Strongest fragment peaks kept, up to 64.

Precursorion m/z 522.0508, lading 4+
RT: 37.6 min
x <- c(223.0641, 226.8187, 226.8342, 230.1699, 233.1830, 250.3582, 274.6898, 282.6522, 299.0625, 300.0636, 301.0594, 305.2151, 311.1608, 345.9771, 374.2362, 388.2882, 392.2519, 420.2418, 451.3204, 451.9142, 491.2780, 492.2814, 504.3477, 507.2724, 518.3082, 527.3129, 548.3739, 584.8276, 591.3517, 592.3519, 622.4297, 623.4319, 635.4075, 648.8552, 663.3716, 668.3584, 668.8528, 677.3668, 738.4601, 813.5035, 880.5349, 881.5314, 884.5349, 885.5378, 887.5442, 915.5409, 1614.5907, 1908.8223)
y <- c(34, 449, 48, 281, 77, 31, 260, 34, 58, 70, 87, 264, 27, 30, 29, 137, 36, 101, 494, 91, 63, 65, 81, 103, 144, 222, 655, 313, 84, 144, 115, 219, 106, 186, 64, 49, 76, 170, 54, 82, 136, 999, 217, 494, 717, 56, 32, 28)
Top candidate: (tmtpro)-SDGGK(tmtpro)DQGPSPK(tmtpro)
Confidence: 0.99
Next best: none in contention
Elemental formula: C71[13C]21H152N18[15N]6O29; Error: +2.7 ppm; Backbone bonds with an ion: 8 of 11; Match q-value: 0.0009; Protein: Osmotically inducible protein C (yhfA, Q6ML55); Protein positions: 31-42; Protein's organism: Bdellovibrio bacteriovorus; Observed mass: 2084.174 Da
Assignments:
  274.6898 y2²⁺
  305.2151 whole tag
  451.3204 y1
  507.2724 b2
  518.3082 b5-H2O²⁺
  527.3129 b5²⁺
  548.3739 y2
  584.8276 b6²⁺
  635.4075 y3
  648.8552 b7²⁺
  668.3584 b8-H2O²⁺
  668.8528 b8-NH3²⁺
  677.3668 b8²⁺

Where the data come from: Sample: Bdellovibrio bacteriovorus HD100. The protease here was trypsin. Mass spectrometer: Orbitrap Fusion Lumos.